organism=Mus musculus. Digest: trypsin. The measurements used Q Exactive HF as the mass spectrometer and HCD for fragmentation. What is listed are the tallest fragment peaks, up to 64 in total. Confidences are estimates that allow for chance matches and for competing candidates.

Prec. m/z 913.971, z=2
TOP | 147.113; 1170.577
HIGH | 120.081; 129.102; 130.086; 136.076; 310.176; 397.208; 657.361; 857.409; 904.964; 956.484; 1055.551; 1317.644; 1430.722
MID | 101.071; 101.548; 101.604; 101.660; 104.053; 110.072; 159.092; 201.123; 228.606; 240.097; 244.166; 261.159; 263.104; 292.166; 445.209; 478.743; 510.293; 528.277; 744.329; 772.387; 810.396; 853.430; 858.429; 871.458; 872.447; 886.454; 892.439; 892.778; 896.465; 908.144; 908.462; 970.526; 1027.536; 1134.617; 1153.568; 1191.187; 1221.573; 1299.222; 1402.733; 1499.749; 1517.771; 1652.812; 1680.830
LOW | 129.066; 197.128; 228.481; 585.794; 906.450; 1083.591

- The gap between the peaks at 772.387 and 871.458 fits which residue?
  gap=99.071; residue=valine (V); residue mass=99.068

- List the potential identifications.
  (ac)-SQSNRELVVDFLSYK
Probability: 99%

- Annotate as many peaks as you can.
  101.07 imm Q | 120.08 imm F | 129.10 y1-H2O+ | 130.09 y1-NH3+ | 136.08 imm Y | 147.11 y1+ | 201.12 int. LS | 240.10 b2-H2O+ | 261.16 int. FL | 263.10 int. DF | 292.17 y2-H2O+ | 310.18 y2+ | 397.21 y3+ | 478.74 b8++ | 510.29 y4+ | 528.28 b9++ | 585.79 b10++ | 657.36 y5+ | 744.33 b6+ | 772.39 y6+ | 857.41 b7+ | 871.46 y7+ | 904.96 prec-H2O++ | 956.48 b8+ | 970.53 y8+ | 1055.55 b9+ | 1170.58 b10+ | 1317.64 b11+ | 1402.73 a12+ | 1430.72 b12+ | 1499.75 b13-H2O+ | 1517.77 b13+ | 1680.83 b14+

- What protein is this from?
  Bcl-2-like protein 1 (Bcl2l1, Q64373), residues 2 to 16.

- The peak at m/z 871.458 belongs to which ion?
  The peak at m/z 871.458 is y7+: the last 7 residues (VDFLSYK), charge 1+.